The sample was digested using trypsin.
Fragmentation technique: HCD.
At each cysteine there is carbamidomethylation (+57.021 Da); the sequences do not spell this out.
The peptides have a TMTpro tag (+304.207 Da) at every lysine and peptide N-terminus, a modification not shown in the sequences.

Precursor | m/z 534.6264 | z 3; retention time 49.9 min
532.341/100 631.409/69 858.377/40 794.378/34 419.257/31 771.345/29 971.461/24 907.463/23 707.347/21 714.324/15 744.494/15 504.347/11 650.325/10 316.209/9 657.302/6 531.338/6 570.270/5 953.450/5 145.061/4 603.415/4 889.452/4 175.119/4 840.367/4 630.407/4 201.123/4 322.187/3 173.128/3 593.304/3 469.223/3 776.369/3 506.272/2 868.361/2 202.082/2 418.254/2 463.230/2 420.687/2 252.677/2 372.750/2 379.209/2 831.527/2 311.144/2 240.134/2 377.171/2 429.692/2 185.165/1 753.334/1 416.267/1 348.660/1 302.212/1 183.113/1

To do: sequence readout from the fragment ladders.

Given a precursor m/z of 534.6264 and a charge of 3+, the neutral mass equals 1600.857 Da.

y ions read from the C-terminal end; the starting point is water plus a proton (19.018):
y1 175.119: +156.101 = R
y2 322.187: +147.068 = F
y3 469.223: +147.036 = M(+15.99)
y4 570.270: +101.047 = T
y5 657.302: +87.032 = S
y6 714.324: +57.022 = G
y7 771.345: +57.021 = G
y8 858.377: +87.032 = S
y9 971.461: +113.084 = L/I
Spacing between the final y ion and MH+: 630.40 = a gap (residues unknown)

Take a proton (1.007) as the start and read the b series from the N-terminus:
b1 419.257: +418.250 = N with the terminal +304.21
b2 532.341: +113.084 = L/I
b3 631.409: +99.068 = V
b4 744.494: +113.085 = L/I
b5 831.527: +87.033 = S

Calculated mass 1600.857 Da; matched peptide NIVLSGGSTM[Oxidation]FR. The masses do not tell L from I, so that choice is not read from the ladders.

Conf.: confident, 99%
Labelled peaks:
175.12 → y1
322.19 → y2
469.22 → y3
570.27 → y4
657.30 → y5
714.32 → y6
771.35 → y7
858.38 → y8
429.69 → y8²⁺
971.46 → y9
419.26 → b1
532.34 → b2
631.41 → b3
744.49 → b4
831.53 → b5
506.27 → y4-CH4SO
593.30 → y5-CH4SO
650.33 → y6-CH4SO
348.66 → y6-H2O²⁺
707.35 → y7-CH4SO
753.33 → y7-H2O
377.17 → y7-H2O²⁺
794.38 → y8-CH4SO
840.37 → y8-H2O
420.69 → y8-H2O²⁺
907.46 → y9-CH4SO
953.45 → y9-H2O
504.35 → a2
603.42 → a3
145.06 → SG internal
173.13 → LS-CO internal
183.11 → LS-H2O internal
201.12 → LS internal
202.08 → SGG internal